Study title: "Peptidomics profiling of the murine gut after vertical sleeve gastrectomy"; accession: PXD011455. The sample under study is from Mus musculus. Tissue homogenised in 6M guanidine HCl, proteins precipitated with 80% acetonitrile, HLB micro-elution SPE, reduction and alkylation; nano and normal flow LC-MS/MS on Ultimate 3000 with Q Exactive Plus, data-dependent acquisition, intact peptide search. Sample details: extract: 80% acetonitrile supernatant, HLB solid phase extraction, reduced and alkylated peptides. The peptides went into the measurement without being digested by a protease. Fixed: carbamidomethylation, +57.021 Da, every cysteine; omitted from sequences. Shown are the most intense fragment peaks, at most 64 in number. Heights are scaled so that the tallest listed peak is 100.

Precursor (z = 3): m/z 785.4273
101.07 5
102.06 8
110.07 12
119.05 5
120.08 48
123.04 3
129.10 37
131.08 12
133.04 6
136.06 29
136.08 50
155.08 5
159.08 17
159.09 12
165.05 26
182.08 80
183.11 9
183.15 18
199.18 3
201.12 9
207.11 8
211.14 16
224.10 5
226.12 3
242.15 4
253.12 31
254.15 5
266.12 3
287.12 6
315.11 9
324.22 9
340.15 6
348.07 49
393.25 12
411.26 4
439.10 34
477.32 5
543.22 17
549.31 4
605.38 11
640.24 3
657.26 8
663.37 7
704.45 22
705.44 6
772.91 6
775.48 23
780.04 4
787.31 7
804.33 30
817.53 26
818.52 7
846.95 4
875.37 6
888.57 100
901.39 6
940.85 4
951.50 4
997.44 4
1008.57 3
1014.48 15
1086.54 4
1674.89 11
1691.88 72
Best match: LLIHQVLAPGCLDNFPLLSAY - 99%
PTMs: only the fixed ones
Precursor error: +4.1 ppm
Explained intensity: 62%
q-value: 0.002
Measured neutral mass: 2353.260 Da
Peak assignments: 182.08 y1 +Y | 253.12 y2 +A | 340.15 y3 +S | 663.37 y6 +PLL | 477.32 b4 | 605.38 b5 +Q | 704.45 b6 +V | 817.53 b7 +L | 888.57 b8 +A | 772.91 b14²⁺ | 1691.88 b15 +F | 199.18 a2 | 131.08 SA-CO internal | 155.08 PG internal | 159.08 SA internal | 183.11 LS-H2O internal | 183.15 PL-CO internal | 201.12 LS internal | 211.14 PL internal | 226.12 APG internal | 266.12 HQ internal | 315.11 PGC internal | 324.22 PLL internal | 411.26 PLLS internal | 543.22 PGCLD internal | 657.26 PGCLDN internal | 101.07 Q immonium | 110.07 H immonium | 120.08 F immonium | 133.04 C(cam) immonium | 136.08 Y immonium